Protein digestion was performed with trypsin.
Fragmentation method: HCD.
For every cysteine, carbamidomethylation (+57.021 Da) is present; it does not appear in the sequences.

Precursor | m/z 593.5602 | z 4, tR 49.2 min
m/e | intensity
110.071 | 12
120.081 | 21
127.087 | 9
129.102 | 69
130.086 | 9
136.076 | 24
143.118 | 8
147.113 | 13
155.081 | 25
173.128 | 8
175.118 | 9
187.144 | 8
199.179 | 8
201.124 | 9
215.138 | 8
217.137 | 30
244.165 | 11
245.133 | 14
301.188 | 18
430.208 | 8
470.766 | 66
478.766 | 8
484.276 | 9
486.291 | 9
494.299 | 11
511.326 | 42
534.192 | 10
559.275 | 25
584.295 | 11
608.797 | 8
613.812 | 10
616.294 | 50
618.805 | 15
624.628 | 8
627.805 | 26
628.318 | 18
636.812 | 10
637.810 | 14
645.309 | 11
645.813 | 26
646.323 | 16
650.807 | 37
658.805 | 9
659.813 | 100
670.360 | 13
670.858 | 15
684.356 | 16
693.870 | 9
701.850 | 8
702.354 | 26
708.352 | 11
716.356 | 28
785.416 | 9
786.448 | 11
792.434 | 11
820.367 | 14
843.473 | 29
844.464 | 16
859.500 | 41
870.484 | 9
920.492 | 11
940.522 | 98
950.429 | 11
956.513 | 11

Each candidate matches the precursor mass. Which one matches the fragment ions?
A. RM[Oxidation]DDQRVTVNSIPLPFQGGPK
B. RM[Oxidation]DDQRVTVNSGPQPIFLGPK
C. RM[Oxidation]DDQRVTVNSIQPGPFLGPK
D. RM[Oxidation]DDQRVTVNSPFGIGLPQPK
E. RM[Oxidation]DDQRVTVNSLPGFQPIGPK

RM[Oxidation]DDQRVTVNSLPGFQPIGPK, candidate E.

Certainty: very high, 99%
Assigned peaks: F immonium at 120.08; internal PG-CO at 127.09; y1-H2O at 129.10; y1-NH3 at 130.09; y1 at 147.11; internal PG at 155.08; internal VT-CO at 173.13; internal VT at 201.12; y2 at 244.17; y3 at 301.19; internal PGFQ at 430.21; y9²⁺ at 470.77; y5-NH3 at 494.30; y5 at 511.33; b4 at 534.19; b9²⁺ at 559.28; b10²⁺ at 616.29; b11-H2O²⁺ at 650.81; b11²⁺ at 659.81; b12²⁺ at 716.36; y7 at 786.45; y8 at 843.47; y9 at 940.52